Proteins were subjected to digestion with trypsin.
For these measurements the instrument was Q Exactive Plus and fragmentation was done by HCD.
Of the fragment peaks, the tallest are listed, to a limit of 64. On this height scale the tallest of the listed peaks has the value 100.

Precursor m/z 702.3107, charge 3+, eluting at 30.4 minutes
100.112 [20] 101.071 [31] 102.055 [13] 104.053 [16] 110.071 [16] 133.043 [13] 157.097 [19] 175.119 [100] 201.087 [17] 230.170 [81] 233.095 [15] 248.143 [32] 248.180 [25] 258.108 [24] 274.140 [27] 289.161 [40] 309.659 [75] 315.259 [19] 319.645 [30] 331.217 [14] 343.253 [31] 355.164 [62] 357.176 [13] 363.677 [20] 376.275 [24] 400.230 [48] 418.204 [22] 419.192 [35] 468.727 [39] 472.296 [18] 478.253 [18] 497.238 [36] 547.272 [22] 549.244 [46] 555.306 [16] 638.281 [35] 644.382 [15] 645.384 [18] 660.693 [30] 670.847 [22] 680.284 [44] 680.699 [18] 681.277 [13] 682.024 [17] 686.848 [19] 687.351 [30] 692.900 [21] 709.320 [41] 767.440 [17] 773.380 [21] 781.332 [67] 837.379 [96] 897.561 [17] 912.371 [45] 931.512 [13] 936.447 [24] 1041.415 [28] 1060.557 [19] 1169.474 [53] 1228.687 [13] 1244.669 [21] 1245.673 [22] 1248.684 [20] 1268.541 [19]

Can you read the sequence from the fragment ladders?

The precursor at m/z 702.3107 with charge 3+ has a neutral mass of 2103.910 Da.

Reading from the C-terminal end, the y series starts at water plus a proton (19.018):
y1 175.119: +156.101 = R
y2 289.161: +114.042 = N
y3 418.204: +129.043 = E
y4 549.244: +131.040 = M
y5 680.284: +131.040 = M
y6 781.332: +101.048 = T
y7 912.371: +131.039 = M
y8 1041.415: +129.044 = E
y? 1169.474: +128.059 = a gap (could be Q, or A + G, in either order)
y? 1268.541: +99.067 = V
Spacing between the final y ion and MH+: 836.38 = an unassigned stretch

b ions read from the N-terminal end; the starting point is a proton (1.007):
b1 331.217: +330.210 = T with the terminal +229.16
b2 478.253: +147.036 = M(+15.99)
b3 638.281: +160.028 = C(+57.02)
b4 709.320: +71.039 = A
b5 837.379: +128.059 = Q
b6 936.447: +99.068 = V

So far the sequence reads (+229.16)-TM(+15.99)C(+57.02)AQV<gap 128.059>EMTMMENR, with masses in place of the unread parts.

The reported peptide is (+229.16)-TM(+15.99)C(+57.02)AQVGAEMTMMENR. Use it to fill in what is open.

128.059: GA, 128.059 by calculation
Its calculated mass is 2103.908 Da, and the precursor gives 2103.910.

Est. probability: 99%
Peak annotations:
101.071: immonium Q
102.055: immonium E
104.053: immonium M
133.043: immonium C(cam)
175.119: y1+
230.170: tag ion
258.108: int. GAE
289.161: y2+
331.217: b1+
357.176: int. VGAE
418.204: y3+
478.253: b2+
549.244: y4+
638.281: b3+
680.284: y5+
709.320: b4+
773.380: b5-CH4SO+
781.332: y6+
837.379: b5+
912.371: y7+
936.447: b6+
1041.415: y8+
1169.474: y10+
1268.541: y11+